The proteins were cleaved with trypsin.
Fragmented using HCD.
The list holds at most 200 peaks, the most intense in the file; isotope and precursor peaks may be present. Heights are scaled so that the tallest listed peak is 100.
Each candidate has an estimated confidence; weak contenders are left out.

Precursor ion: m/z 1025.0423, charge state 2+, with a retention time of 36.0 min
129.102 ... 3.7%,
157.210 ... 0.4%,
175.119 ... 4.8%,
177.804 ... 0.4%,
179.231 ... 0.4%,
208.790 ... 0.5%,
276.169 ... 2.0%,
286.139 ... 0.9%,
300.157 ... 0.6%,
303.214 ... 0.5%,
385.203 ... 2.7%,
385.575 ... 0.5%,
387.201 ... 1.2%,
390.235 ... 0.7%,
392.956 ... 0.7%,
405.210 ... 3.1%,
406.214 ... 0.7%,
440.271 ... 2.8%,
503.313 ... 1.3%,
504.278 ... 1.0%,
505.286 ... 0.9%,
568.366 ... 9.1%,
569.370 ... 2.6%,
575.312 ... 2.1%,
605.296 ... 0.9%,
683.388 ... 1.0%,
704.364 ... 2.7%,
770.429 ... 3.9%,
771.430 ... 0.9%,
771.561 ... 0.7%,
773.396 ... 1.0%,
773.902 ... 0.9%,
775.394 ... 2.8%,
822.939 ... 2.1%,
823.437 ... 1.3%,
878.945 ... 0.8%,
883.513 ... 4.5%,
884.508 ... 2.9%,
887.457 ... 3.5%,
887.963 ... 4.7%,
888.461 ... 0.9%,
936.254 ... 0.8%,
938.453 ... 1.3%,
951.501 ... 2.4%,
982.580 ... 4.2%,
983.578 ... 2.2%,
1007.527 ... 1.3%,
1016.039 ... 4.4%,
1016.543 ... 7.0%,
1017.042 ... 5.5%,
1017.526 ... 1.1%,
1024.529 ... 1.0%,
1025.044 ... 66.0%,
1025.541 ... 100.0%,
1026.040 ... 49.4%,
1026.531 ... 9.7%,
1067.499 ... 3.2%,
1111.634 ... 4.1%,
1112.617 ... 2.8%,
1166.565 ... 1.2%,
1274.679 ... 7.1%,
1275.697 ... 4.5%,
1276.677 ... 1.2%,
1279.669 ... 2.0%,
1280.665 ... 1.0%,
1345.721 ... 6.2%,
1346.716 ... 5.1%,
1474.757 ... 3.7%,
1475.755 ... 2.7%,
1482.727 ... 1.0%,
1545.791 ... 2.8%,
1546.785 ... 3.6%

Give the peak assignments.
y1 at 175.12; y2 at 303.21; y3 at 440.27; y4 at 568.37; y5 at 683.39; y6 at 770.43; y7 at 883.51; y8 at 982.58; y9 at 1111.63; y10 at 1274.68; y11 at 1345.72; y12 at 1474.76; y13 at 1545.79; y13++ at 773.40; y14++ at 822.94; y15++ at 887.46; y16++ at 951.50; b2 at 276.17; b3 at 405.21; b4 at 504.28; b5 at 575.31; b6 at 704.36; b7 at 775.39; b8 at 938.45; b9 at 1067.50; b10 at 1166.57; b11 at 1279.67; y15-NH3++ at 878.95; b3-H2O at 387.20; p-H2O++ at 1016.04; p-NH3++ at 1016.54; p++ at 1025.04; internal EVA at 300.16; b3 13C at 406.21; y4 13C at 569.37; y6 13C at 771.43; y13++ 13C at 773.90; y14++ 13C at 823.44; y15++ 13C at 887.96; y15++ 13C2 at 888.46; y8 13C at 983.58; p-NH3++ 13C at 1017.04; p++ 13C at 1025.54; p++ 13C2 at 1026.04; b11 13C at 1280.67; y11 13C at 1346.72; y12 13C at 1475.76; y13 13C at 1546.79

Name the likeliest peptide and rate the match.
1) FKEVAEAYEVLSDKHKR (firm, 99%)

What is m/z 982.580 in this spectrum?
You are looking at y8 at m/z 982.580, which corresponds to the last 8 residues (VLSDKHKR), charge 1+.

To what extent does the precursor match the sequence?
The m/z should be 1025.0418 in theory, so the error is +0.5 ppm.

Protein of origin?
DnaJ homolog subfamily B member 2 (DNAJB2, P25686), residues 46 to 62.